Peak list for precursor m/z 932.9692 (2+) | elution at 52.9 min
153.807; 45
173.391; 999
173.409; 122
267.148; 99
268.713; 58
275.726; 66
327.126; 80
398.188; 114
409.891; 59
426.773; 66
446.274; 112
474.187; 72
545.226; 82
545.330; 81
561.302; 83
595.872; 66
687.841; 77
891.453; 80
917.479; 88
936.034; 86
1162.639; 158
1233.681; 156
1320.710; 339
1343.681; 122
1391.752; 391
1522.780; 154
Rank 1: GGPMMASADEFLIVLTGR, probability 0.90
Molecular formula: C81H133N21O25S2; Theoretical neutral mass: 1863.9223 Da; Precursor mass error: +0.8 ppm; Intensity explained: 40%; Bond coverage: 7 of 17; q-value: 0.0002; Source protein: Putative hydrolase YxeP (yxeP, A0A0D8FXT0); Residues: 182-199; Taxon: Ferrimicrobium acidiphilum
Assignments: {"1391.752": "y13", "1320.710": "y12", "1162.639": "y10", "1233.681": "y11", "1522.780": "y14", "446.274": "y4", "545.226": "b6", "545.330": "y5", "474.187": "b5"}

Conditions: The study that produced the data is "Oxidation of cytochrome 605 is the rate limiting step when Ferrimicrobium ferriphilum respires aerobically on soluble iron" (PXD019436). Taxonomy: Ferrimicrobium acidiphilum DSM 19497. The sample: run type: fraction series; strain: DSM 19497; material: cells; fraction: basic reverse phase fraction 03. Proteins were cut into peptides with trypsin. These are HCD spectra acquired on Orbitrap Fusion.